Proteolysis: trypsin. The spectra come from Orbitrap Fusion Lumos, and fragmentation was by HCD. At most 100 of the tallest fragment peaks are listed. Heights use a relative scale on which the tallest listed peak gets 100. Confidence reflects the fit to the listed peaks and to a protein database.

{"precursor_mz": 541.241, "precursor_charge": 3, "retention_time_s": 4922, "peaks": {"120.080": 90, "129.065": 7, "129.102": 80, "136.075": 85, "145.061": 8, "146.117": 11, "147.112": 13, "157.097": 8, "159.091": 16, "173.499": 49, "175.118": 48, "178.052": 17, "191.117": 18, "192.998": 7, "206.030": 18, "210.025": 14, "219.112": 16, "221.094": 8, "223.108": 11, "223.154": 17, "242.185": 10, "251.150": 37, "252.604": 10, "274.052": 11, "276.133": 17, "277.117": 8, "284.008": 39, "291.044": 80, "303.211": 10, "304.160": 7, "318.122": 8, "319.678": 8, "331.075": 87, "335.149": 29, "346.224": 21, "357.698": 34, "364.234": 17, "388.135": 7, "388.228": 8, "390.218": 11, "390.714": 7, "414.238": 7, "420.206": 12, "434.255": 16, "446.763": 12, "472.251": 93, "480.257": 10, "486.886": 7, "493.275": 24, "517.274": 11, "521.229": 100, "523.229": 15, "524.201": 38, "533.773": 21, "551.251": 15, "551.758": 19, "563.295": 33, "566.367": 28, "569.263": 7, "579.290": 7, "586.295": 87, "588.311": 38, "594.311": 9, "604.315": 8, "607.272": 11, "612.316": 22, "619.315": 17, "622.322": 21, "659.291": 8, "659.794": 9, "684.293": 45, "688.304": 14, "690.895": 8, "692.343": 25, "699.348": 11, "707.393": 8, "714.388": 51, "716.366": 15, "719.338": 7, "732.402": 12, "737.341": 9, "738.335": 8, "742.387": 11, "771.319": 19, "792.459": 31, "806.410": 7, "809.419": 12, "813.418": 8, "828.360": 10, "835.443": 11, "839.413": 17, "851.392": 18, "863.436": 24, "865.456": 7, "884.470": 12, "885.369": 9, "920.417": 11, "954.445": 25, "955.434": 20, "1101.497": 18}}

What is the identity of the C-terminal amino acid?
Arginine, symbol R.

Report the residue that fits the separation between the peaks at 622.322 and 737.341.
Spacing 115.019 -> aspartate (D), residue mass 115.027.

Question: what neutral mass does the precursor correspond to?
1620.701 Da, from (m/z − 1.00728) × 3.

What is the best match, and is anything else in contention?
HLLEEDGGSYWC(cam)R
How sure: 99%
Not ruled out: none close

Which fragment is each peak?
175.118 y1, 335.149 y2, 521.229 y3, 684.293 y4, 771.319 y5, 828.360 y6, 885.369 y7, 251.150 b2, 364.234 b3, 493.275 b4, 622.322 b5, 737.341 b6, 851.392 b8, 1101.497 b10, 551.251 b10++, 318.122 y2-NH3, 252.604 y3-NH3++, 346.224 b3-H2O, 604.315 b5-H2O, 719.338 b6-H2O, 920.417 b9-H2O, 223.154 a2, 136.075 imm. Y, 159.091 imm. W, 551.758 b10++ isotope
Apparently also in the isolation window: FAFQAEVNR (2+), giving 219.112 b2, 388.228 y3, 517.274 y4, 588.311 y5, 716.366 y6, 863.436 y7